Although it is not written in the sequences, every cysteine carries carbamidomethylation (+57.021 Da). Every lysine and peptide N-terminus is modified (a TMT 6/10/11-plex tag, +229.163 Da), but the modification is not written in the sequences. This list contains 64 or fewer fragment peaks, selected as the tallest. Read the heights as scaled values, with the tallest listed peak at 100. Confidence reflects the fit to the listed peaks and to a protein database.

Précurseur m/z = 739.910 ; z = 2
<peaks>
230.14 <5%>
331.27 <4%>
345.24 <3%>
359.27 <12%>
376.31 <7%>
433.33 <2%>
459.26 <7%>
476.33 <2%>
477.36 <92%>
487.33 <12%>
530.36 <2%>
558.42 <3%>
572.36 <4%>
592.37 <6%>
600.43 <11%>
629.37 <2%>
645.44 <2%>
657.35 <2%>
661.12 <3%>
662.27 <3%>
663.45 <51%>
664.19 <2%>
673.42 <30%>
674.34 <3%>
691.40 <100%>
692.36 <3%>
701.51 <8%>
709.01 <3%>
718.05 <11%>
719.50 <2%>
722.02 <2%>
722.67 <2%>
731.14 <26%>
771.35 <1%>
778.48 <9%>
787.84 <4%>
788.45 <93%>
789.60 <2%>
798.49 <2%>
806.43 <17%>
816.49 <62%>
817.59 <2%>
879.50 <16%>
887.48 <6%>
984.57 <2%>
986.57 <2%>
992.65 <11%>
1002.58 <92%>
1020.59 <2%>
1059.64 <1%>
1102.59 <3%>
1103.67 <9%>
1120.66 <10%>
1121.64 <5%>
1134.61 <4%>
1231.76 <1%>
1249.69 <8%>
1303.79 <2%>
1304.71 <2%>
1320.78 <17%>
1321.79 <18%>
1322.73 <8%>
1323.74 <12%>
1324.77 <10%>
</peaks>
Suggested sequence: EQLTDADTK
Confidence in the match: confident, 99%
Not ruled out: -
PTMs: only the fixed ones
Theoretical neutral mass: 1477.8030 Da
Cleavages seen: 8 of 8
Protein: Bromodomain adjacent to zinc finger domain protein 1A (BAZ1A, Q9NRL2)
Measured neutral mass: 1477.805 Da
Peak annotations: {"331.27": "a1", "359.27": "b1", "376.31": "y1", "477.36": "y2", "487.33": "b2", "572.36": "a3", "592.37": "y3", "600.43": "b3", "645.44": "y4-H2O", "663.45": "y4", "673.42": "a4", "701.51": "b4", "731.14": "p-H2O^2+", "778.48": "y5", "788.45": "a5", "798.49": "b5-H2O", "816.49": "b5", "817.59": "b5 13C", "879.50": "y6", "887.48": "b6", "984.57": "b7-H2O", "992.65": "y7", "1002.58": "b7", "1102.59": "y8-H2O", "1103.67": "b8 or y8-NH3", "1120.66": "y8", "1121.64": "y8 13C"}

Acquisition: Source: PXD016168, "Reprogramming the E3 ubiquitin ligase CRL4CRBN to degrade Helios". organism=Homo sapiens. Sample details: run type: fraction series; strain: Jurkat; material: cells; health: T-cell acute lymphoblastic leukemia cell line; time: 4 hours; tmt channels: vehicle (DMSO) x3, ALV1 1 µM, ALV2 1 µM; fraction: 14. The proteins were cleaved with trypsin. Spectra were recorded on Orbitrap Fusion Lumos using CID fragmentation. MS2 resolution: low (0.5 m/z tolerance).